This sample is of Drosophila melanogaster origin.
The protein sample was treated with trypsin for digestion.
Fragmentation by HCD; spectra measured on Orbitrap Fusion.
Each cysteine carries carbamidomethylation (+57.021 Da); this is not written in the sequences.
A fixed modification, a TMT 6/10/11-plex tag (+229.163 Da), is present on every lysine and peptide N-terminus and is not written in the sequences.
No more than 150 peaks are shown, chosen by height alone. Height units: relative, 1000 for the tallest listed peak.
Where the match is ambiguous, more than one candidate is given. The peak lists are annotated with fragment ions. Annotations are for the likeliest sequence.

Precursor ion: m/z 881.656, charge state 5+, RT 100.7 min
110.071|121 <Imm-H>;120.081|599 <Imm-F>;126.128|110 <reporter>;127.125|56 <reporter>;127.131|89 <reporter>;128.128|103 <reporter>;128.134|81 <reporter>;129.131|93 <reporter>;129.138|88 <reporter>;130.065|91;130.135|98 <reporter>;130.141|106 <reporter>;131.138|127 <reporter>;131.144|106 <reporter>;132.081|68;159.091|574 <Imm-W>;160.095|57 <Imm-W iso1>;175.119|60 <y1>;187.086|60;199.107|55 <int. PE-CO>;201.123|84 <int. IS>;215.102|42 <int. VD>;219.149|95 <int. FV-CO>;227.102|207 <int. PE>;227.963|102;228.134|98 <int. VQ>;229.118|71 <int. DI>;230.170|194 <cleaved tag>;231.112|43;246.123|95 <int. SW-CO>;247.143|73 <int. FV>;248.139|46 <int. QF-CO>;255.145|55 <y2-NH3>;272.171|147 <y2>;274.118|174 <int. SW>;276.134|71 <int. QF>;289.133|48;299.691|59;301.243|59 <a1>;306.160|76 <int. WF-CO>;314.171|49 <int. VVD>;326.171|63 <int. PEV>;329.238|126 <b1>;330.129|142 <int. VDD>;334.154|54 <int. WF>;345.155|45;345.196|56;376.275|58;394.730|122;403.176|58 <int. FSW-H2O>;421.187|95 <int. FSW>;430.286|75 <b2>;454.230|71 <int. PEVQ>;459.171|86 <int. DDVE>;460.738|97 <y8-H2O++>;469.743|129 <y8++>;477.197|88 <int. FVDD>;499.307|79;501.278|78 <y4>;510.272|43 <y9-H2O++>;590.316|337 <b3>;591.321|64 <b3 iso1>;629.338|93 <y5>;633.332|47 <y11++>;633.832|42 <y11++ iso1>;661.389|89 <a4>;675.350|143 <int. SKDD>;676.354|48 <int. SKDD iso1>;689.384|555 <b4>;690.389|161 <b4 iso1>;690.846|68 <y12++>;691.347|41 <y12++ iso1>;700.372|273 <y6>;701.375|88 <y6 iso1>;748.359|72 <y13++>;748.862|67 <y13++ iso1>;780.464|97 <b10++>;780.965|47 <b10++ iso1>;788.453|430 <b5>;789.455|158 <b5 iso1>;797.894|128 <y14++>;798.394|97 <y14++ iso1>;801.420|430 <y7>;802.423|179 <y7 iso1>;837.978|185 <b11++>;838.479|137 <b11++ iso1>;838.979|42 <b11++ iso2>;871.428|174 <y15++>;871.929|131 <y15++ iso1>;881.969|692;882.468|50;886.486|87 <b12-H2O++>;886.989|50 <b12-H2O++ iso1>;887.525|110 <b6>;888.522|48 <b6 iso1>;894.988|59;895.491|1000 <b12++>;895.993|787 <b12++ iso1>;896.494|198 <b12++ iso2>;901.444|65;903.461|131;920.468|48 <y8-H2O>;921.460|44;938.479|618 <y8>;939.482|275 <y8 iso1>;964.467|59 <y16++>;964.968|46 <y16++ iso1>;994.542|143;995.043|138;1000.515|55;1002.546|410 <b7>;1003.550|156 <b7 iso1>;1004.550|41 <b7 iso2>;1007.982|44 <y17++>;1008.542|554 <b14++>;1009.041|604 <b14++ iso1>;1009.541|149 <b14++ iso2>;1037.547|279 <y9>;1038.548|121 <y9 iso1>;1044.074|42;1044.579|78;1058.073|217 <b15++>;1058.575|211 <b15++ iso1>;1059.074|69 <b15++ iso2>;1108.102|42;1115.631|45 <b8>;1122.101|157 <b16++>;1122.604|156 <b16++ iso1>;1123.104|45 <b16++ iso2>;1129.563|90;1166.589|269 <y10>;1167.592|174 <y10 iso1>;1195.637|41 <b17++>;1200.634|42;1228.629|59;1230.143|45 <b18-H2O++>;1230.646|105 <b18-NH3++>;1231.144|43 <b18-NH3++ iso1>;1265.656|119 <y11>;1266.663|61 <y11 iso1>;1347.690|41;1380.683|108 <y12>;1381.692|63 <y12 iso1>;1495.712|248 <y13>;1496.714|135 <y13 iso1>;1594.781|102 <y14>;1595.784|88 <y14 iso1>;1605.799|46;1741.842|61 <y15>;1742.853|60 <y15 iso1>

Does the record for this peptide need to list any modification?
No modifications to list.

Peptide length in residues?
Number of residues: 34.

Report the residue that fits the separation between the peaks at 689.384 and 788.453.
They sit 99.069 apart, and that matches valine (V) (residue mass 99.068).

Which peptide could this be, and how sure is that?
- VTCVVVDISKDDPEVQFSWFVDDVEVHTAQTQPR [90%]

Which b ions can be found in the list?
b1, b2, b3, b4, b5, b6, b7, b8, b10, b11, b12, b14, b15, b16 and b17.

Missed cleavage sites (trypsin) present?
The chain stayed uncut after K10, which makes 1.

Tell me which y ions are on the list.
y1, y2, y4, y5, y6, y7, y8, y9, y10, y11, y12, y13, y14, y15, y16 and y17.